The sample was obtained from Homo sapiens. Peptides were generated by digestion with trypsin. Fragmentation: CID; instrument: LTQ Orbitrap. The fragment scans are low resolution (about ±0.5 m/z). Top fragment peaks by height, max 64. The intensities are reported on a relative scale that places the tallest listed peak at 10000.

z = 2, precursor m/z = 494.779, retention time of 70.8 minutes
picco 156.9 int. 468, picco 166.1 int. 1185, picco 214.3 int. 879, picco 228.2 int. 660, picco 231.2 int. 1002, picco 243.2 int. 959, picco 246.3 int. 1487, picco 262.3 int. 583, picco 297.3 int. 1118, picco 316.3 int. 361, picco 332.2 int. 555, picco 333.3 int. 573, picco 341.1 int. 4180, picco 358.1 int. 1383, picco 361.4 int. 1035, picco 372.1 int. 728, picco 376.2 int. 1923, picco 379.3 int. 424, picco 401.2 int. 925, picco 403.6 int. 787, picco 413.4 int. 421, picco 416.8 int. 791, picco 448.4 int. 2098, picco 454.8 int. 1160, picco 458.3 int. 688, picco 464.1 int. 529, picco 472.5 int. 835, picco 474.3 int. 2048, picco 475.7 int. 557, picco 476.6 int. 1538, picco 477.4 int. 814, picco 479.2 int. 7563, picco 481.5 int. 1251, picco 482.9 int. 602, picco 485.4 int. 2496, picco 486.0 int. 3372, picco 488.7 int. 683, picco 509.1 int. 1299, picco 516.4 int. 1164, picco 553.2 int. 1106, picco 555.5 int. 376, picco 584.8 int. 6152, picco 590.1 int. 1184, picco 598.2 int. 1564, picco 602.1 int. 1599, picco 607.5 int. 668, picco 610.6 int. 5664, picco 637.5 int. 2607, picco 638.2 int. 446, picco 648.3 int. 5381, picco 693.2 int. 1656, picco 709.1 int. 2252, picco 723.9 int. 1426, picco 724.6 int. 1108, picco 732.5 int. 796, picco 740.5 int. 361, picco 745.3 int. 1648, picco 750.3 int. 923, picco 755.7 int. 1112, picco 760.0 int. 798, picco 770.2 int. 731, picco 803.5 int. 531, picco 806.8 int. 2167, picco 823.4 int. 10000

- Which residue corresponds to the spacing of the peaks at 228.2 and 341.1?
  gap=112.9; residue=leucine or isoleucine (L/I); residue mass=113.1

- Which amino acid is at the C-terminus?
  F, phenylalanine.

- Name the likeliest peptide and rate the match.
  LNIPATNVF
Estimated probability: 0.95

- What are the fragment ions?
  y1 166.1
b2 228.2
b3 341.1
y3 379.3
precursor-H2O^2 486.0
b5 509.1
y6 648.3
b8 823.4